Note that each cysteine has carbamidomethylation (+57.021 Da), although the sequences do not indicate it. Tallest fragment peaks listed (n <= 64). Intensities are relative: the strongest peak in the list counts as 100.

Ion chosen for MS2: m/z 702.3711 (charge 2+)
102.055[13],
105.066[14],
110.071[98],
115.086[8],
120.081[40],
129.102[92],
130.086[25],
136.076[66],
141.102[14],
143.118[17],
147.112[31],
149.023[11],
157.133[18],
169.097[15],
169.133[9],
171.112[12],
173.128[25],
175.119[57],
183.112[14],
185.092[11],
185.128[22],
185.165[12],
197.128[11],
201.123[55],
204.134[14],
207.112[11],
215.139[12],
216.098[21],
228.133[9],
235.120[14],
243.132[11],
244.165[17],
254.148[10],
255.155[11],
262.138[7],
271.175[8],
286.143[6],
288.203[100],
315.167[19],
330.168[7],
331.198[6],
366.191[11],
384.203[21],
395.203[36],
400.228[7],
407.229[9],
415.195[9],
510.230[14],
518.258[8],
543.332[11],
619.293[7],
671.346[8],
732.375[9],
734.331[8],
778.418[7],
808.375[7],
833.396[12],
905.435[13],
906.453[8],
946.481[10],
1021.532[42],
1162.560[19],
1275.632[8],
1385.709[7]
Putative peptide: KLSELVTDDDIR
Match confidence: confident, 99%
Modified residues: none | Formula: C59H102N16O23 | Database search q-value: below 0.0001 | Organism: Schistosoma mansoni | Order not shown by the fragments: S3-E4, T7-D8
Ion assignments: y1 (175.119); y2 (288.203); y4 (518.258); y6 (734.331); y7 (833.396); y8 (946.481); y10 (1162.560); y11 (1275.632); y2-NH3 (271.175); imm. E (102.055)

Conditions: Sample organism: Schistosoma mansoni. Sample conditions: material: male posterior third (back end); time: adult, 45 days after mouse infection; sex: male. Peptides were generated by digestion with trypsin.